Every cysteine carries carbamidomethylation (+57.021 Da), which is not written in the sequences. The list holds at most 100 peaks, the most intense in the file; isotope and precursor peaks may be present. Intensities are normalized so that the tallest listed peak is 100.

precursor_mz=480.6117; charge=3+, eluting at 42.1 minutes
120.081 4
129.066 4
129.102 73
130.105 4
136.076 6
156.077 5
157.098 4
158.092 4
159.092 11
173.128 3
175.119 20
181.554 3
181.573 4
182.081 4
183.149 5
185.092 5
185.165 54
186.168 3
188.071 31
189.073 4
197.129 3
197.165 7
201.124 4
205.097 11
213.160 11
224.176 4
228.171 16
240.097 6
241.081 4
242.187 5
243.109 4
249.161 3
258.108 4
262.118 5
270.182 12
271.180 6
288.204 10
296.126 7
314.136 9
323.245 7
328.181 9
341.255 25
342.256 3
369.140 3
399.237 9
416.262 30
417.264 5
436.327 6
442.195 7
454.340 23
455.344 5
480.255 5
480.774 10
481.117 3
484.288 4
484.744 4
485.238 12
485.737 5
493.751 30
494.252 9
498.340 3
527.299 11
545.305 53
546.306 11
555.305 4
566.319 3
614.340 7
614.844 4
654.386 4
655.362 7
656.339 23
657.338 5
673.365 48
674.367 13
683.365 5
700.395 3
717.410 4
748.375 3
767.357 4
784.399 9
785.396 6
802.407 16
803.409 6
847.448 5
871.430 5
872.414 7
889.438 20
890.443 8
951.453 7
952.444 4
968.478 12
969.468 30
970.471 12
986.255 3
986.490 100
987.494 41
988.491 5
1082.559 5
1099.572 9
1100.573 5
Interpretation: LVKIPSEQEQLR [0.99]
Modifications: none
Chemical formula: C63H110N18O20
Theoretical neutral mass: 1438.8144 Da
Error: -0.8 ppm
Intensity explained: 73%
Backbone bonds with an ion: 10 of 11
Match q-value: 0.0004
Protein match: Regulator of nonsense transcripts 1 (UPF1, Q92900)
Position in protein: 242-253
Observed mass: 1438.813 Da
Interpreted peaks: 175.119 = y1 +R, 288.204 = y2 +L, 416.262 = y3 +Q, 545.305 = y4 +E, 673.365 = y5 +Q, 802.407 = y6 +E, 889.438 = y7 +S, 986.490 = y8 +P, 493.751 = y8²⁺, 1099.572 = y9 +I, 614.340 = y10²⁺ +K, 213.160 = b2 +LV, 341.255 = b3 +K, 454.340 = b4 +I, 158.092 = y1-NH3, 271.180 = y2-NH3, 399.237 = y3-NH3, 527.299 = y4-H2O, 656.339 = y5-NH3, 328.181 = y5-H2O²⁺, 784.399 = y6-H2O, 871.430 = y7-H2O, 872.414 = y7-NH3, 968.478 = y8-H2O, 969.468 = y8-NH3, 484.744 = y8-H2O²⁺, 485.238 = y8-NH3²⁺, 1082.559 = y9-NH3, 323.245 = b3-H2O, 436.327 = b4-H2O, 185.165 = a2, 157.098 = int PS-CO, 185.092 = int PS, 228.171 = int VK, 240.097 = int EQ-H2O, 242.187 = int KI, 258.108 = int EQ, 296.126 = int PSE-H2O, 314.136 = int PSE, 442.195 = int PSEQ, 186.168 = a2 iso1, 342.256 = b3 iso1, 417.264 = y3 iso1, 455.344 = b4 iso1, 485.737 = y8-NH3²⁺ iso1, 494.252 = y8²⁺ iso1, 546.306 = y4 iso1, 614.844 = y10²⁺ iso1, 657.338 = y5-NH3 iso1, 674.367 = y5 iso1, 785.396 = y6-H2O iso1, 803.409 = y6 iso1, 890.443 = y7 iso1, 970.471 = y8-NH3 iso1, 987.494 = y8 iso1, 988.491 = y8 iso2, 1100.573 = y9 iso1

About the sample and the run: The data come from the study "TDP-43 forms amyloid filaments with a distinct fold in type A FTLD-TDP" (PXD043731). The sample was obtained from Homo sapiens. Proteins were subjected to digestion with chymotrypsin. Spectra were recorded on Orbitrap Eclipse using HCD fragmentation.